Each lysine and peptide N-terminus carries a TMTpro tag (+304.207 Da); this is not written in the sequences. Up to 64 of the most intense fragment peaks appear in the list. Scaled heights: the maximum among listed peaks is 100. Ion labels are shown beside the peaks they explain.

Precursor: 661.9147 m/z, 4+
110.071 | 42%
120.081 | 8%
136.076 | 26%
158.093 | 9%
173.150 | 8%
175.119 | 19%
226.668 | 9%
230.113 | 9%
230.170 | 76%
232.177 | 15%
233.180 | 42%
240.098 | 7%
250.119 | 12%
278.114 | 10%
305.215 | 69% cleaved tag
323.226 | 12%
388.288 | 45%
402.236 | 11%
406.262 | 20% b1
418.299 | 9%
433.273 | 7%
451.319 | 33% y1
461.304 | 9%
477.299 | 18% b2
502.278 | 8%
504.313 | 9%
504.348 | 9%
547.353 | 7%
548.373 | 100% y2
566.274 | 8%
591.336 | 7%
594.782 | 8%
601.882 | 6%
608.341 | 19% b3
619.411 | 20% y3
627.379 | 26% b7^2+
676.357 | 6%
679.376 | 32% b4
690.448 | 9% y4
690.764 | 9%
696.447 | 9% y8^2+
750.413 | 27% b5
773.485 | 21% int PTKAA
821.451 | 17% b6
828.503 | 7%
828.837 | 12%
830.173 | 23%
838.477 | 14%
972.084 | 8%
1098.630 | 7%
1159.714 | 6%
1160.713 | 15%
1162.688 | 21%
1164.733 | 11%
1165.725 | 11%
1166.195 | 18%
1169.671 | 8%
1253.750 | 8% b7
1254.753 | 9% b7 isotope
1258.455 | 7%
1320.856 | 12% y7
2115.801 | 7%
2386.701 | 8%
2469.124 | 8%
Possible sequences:
#1 TAMAAAKAPTKAAPK | 99%
Modified residues: only the fixed ones
Chemical formula: C94[13C]28H210N22[15N]8O30S
Intensity explained: 41%
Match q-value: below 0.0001
Organism: Homo sapiens

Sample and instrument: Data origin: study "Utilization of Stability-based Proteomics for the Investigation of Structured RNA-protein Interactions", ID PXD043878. Source species: Homo sapiens. Recorded for this sample: strain: LNCaP; material: nuclear lysate. The sample was digested using trypsin. Fragment spectra were generated by HCD and measured on Orbitrap Exploris 480.